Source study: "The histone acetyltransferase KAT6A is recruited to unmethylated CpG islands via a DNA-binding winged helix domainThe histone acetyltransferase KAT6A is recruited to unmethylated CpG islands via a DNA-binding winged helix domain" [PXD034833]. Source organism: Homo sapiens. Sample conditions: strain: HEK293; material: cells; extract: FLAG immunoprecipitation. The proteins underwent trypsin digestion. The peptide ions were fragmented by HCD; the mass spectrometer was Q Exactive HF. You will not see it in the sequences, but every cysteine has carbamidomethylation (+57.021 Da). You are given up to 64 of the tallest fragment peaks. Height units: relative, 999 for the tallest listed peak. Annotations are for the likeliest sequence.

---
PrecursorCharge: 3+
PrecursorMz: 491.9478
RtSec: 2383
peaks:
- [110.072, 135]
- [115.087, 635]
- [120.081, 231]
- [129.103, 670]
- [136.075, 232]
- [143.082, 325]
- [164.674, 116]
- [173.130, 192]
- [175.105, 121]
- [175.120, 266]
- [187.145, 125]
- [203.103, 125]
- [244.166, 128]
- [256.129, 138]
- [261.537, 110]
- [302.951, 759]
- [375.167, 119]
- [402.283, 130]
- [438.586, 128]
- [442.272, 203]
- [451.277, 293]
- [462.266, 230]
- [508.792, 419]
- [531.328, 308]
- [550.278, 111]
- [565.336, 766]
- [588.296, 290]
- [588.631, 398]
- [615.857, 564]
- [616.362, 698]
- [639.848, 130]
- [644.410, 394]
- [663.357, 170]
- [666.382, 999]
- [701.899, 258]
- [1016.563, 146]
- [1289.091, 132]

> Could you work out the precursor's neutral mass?
Neutral mass: 1472.822 Da; formula: (m/z − 1.00728) × 3.

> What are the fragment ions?
- 175.120: y1+
- 402.283: y3+
- 531.328: y4+
- 644.410: y5+
- 451.277: y7++
- 508.792: y8++
- 565.336: y9++
- 615.857: y10++
- 666.382: y11++
- 701.899: y12++
- 143.082: b2+
- 442.272: y7-H2O++
- 115.087: a2+
- 203.103: int TT
- 616.362: y10++ M+1

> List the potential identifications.
AATTLDEKIEKVR - 99%

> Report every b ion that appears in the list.
b2.

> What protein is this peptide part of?
Probable ATP-dependent RNA helicase DDX27 (DDX27, Q96GQ7), residues 82 to 94.

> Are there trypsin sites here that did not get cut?
The peptide has 2, after K8 and K11.

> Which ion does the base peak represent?
You are looking at y11++ at m/z 666.382, which corresponds to the last 11 residues (TTLDEKIEKVR), charge 2+.